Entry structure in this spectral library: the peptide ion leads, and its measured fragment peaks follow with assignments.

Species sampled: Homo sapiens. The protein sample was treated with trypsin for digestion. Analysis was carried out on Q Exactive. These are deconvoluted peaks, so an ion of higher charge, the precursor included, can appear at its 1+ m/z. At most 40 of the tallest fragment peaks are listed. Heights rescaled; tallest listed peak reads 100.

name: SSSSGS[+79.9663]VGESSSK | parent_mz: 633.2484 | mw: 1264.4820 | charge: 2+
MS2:
594.273=100% <y6>
819.384=82% <y9-H3PO4>
147.076=62% <a2>
175.072=51% <b2>
906.417=43% <y10-H3PO4>
408.210=40% <y4>
129.066=39%
157.061=33% <b2-H2O>
993.450=33% <y11-H3PO4>
244.093=31% <b3-H2O>
957.429=22%
762.362=22% <y8-H3PO4>
234.145=17% <y2>
693.343=17% <y7>
226.082=16%
102.055=16% <immonium E>
539.218=15%
147.113=13% <y1>
321.177=12% <y3>
214.082=12%
129.102=11% <y1-H2O>
505.568=10%
145.065=9%
381.685=9% <y8-H3PO4(2+)>
559.804=9%
175.119=9%
488.214=9%
199.073=9%
570.404=9%
556.774=9%
537.244=8%
568.236=8%
566.515=8%
574.241=7%
301.114=7%
331.125=7% <b4-H2O>
406.159=6% <b5>
196.072=6%
1088.435=6%
564.298=6%
Reliability: confident, 99%

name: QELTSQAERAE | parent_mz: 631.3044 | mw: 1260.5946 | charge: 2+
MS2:
1262.651=100%
129.102=77%
175.119=64%
790.370=37% <y7>
147.113=37%
101.071=28% <a1>
130.087=25%
212.104=25%
240.098=24% <b2-H2O>
613.291=22%
136.076=22%
1004.495=22% <y9>
102.055=19% <immonium E>
1244.581=19%
633.332=19%
622.301=18% <parent-H2O(2+)>
891.409=17% <y8>
230.114=17% <a2>
575.278=16% <y5>
258.110=14% <b2>
110.072=13%
171.077=13%
158.093=13%
241.082=13% <b2-NH3>
129.066=13%
227.103=13%
185.092=12%
167.082=12%
195.077=11%
375.199=11% <y3>
703.337=11% <y6>
199.108=11%
173.129=10%
353.182=10% <b3-H2O>
115.087=9%
104.053=9%
213.087=9%
345.223=9%
159.077=9%
576.305=9%
Reliability: confident, 99%

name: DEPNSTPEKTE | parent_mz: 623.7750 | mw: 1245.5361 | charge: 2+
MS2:
203.122=100%
129.103=77%
603.301=46% <y5>
588.335=37%
212.103=35%
158.100=33%
217.082=28% <a2>
355.198=26% <int PEK>
1017.482=25%
1046.475=25%
231.117=21%
1002.475=21% <y9>
104.053=20%
227.103=18%
249.109=17% <y2>
878.384=15%
169.097=14%
377.203=14% <y3>
376.257=13%
230.150=13%
245.076=12% <b2>
148.060=12% <y1>
788.418=12%
200.103=12%
905.415=12% <y8>
184.108=11%
147.113=11%
112.051=11%
230.077=11%
299.136=11% <int PNS>
181.061=11%
110.072=10%
442.229=10%
460.186=10%
361.183=10%
141.102=9%
175.120=9%
183.077=9%
240.134=9%
561.875=9%
Reliability: confident, 99%